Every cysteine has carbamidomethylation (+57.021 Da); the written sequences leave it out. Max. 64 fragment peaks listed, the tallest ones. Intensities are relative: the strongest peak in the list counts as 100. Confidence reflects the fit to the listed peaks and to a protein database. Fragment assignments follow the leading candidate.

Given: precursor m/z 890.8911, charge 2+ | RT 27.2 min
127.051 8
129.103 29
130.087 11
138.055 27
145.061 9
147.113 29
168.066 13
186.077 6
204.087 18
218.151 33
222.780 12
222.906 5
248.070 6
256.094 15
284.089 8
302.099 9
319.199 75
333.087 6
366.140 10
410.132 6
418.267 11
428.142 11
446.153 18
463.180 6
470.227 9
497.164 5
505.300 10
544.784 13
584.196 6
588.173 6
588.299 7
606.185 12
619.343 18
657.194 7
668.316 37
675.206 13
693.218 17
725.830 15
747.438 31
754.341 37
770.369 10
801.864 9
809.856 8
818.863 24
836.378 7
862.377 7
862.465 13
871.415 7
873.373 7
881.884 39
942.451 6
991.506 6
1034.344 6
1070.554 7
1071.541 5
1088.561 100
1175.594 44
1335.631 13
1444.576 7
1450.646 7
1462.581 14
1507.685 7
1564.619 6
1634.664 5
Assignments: 127.05 = b(2)-H2O | 129.10 = y(1)-H2O | 130.09 = y(1)-NH3 | 145.06 = b(2) | 147.11 = y(1) | 218.15 = y(2) | 248.07 = int. CS | 256.09 = b(3)-H2O | 284.09 = int. EGD-H2O | 302.10 = int. EGD | 319.20 = y(3) | 333.09 = int. GDC | 418.27 = y(4) | 428.14 = b(5)-H2O | 446.15 = b(5) | 470.23 = int. PEDK | 505.30 = y(5) | 544.78 = y(10)^2+ | 588.17 = b(6)-H2O | 588.30 = y(11)^2+ | 606.19 = b(6) | 619.34 = y(6) | 668.32 = y(12)^2+ | 675.21 = b(7)-H2O | 693.22 = b(7) | 725.83 = y(13)^2+ | 747.44 = y(7) | 754.34 = y(14)^2+ | 809.86 = y(15)-H2O^2+ | 818.86 = y(15)^2+ | 862.38 = y(16)^2+ | 862.47 = y(8) | 881.88 = parent-H2O^2+ | 991.51 = y(9) | 1034.34 = b(10) | 1070.55 = y(10)-H2O | 1071.54 = y(10)-NH3 | 1088.56 = y(10) | 1175.59 = y(11) | 1335.63 = y(12) | 1444.58 = b(14)-H2O | 1450.65 = y(13) | 1462.58 = b(14) | 1507.69 = y(14) | 1634.66 = b(16)
Assignment: GSEGDCSPEDKNSVTAK
Estimated probability: 0.99
Also possible: none found
PTMs: only the fixed ones; Formula: C69H113N21O32S; Error: +5.3 ppm; Order not fixed by the main ion series: none

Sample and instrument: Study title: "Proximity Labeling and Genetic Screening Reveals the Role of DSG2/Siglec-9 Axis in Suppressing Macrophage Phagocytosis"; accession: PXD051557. Taxonomy: Homo sapiens. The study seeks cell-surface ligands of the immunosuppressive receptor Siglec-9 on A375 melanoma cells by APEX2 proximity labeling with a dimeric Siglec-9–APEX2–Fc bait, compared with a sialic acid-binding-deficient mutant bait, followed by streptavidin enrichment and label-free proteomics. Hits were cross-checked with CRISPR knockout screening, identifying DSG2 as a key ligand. The sample: strain: A375 melanoma cell line; material: cells; extract: streptavidin enrichment of biotinylated proteins. The proteins were cleaved with trypsin. Instrument: Q Exactive, HCD.